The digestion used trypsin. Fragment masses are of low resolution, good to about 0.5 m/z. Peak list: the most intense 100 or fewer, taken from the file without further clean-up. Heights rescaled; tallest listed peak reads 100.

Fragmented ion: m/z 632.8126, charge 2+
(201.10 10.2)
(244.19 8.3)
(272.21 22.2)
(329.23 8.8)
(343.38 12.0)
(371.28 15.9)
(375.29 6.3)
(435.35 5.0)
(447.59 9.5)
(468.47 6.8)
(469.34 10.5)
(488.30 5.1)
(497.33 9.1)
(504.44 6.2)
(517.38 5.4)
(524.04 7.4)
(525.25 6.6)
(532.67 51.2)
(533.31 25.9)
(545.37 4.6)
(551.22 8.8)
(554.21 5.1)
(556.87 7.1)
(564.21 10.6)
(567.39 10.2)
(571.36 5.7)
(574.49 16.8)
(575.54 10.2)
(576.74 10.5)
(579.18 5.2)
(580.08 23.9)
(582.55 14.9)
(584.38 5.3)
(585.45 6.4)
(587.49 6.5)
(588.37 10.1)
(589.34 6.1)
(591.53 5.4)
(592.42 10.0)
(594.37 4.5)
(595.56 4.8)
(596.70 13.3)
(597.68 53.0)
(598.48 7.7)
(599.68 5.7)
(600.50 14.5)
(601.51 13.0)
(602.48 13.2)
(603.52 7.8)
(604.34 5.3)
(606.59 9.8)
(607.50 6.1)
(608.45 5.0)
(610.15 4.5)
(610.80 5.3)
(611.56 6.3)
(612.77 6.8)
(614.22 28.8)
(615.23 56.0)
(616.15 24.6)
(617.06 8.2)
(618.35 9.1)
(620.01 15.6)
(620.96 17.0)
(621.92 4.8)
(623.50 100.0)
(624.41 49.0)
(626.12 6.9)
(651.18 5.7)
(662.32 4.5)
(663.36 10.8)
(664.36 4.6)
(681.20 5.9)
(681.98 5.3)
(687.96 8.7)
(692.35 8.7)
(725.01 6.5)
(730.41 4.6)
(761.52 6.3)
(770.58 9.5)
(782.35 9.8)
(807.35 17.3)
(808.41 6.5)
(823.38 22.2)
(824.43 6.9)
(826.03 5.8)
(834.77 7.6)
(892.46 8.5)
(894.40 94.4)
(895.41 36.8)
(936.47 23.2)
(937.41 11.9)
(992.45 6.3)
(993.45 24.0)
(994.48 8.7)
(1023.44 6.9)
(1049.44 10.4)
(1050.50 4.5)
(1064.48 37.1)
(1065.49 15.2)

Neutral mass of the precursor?
1263.611 Da; that is (m/z − 1.00728) times 2.

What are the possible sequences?
TVAVSDQEM[+15.9949]LR (high, 99%)

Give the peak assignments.
201.10 b2+; 244.19 a3+; 272.21 b3+; 371.28 b4+; 435.35 y3+; 497.33 y8++; 532.67 y9++; 564.21 y4+; 582.55 y10++; 623.50 precursor-H2O++; 692.35 y5+; 807.35 y6+; 808.41 y6+ 13C; 894.40 y7+; 895.41 y7+ 13C; 993.45 y8+; 994.48 y8+ 13C; 1064.48 y9+; 1065.49 y9+ 13C

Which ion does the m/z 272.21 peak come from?
The peak at m/z 272.21 is b3+: the first 3 residues (TVA), charge 1+.

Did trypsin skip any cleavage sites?
There are none.

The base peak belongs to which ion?
Ion: precursor-H2O++. m/z: 623.50. Corresponds to the whole peptide after loss of water.